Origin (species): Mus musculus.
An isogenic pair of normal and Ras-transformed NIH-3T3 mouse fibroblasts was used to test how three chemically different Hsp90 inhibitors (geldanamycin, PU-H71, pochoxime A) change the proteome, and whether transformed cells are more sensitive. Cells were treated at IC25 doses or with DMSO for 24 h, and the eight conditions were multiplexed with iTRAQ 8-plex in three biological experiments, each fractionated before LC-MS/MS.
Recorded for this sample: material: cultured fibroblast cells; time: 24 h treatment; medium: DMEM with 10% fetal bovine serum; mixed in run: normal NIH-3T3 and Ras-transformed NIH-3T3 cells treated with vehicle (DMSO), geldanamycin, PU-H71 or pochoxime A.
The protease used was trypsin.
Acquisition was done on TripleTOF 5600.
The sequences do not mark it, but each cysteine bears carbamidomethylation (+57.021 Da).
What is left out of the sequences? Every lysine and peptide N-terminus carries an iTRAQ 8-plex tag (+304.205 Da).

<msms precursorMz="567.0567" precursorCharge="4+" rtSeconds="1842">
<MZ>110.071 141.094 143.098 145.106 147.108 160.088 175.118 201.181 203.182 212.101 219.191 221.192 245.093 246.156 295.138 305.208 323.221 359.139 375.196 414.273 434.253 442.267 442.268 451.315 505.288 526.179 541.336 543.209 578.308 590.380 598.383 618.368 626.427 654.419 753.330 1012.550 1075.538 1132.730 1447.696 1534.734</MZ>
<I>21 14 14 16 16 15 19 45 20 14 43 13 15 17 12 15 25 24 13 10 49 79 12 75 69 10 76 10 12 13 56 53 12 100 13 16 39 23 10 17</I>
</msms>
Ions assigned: 110.071 [immonium H] | 305.208 [cleaved tag] | 359.139 [internal PM[Oxidation]N] | 414.273 [a1] | 442.268 [b1] | 451.315 [y1] | 541.336 [b2] | 598.383 [y2] | 626.427 [a3] | 654.419 [b3] | 1012.550 [b6]
Assignment: HVIPM[Oxidation]NPNTDDLFK
Probability correct: 0.90
Monoisotopic mass: 2264.2085 Da
Precursor error: -4.7 ppm
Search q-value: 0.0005
Species: Mus musculus
Measured neutral mass: 2264.198 Da